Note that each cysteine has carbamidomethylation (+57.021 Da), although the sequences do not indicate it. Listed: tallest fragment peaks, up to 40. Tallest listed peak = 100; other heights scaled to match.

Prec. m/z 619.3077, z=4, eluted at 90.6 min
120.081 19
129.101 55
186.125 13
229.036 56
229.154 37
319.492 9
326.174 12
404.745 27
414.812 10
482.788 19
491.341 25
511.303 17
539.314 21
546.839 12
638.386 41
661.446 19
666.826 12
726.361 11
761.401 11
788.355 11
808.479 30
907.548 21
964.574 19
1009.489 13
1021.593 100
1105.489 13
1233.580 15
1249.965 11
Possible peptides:
1) KLAPEVM(ox)EDLVKSTEFNEHEL: 0.90
Calculated monoisotopic mass: 2473.2047 Da; Species: Homo sapiens
Identified fragments:
- y6, 788.355
- y9, 1105.489
- y10, 1233.580
- y11^2+, 666.826
- b5, 539.314
- b6, 638.386
- imm. F, 120.081

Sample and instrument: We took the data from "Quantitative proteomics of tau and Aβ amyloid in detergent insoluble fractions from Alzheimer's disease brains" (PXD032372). The analysed material came from Homo sapiens. Recorded for this sample: material: frontal cortex; clinical group: Alzheimer's disease. The digest was prepared with Lys-N. Instrument: Orbitrap Eclipse (fragmentation by HCD).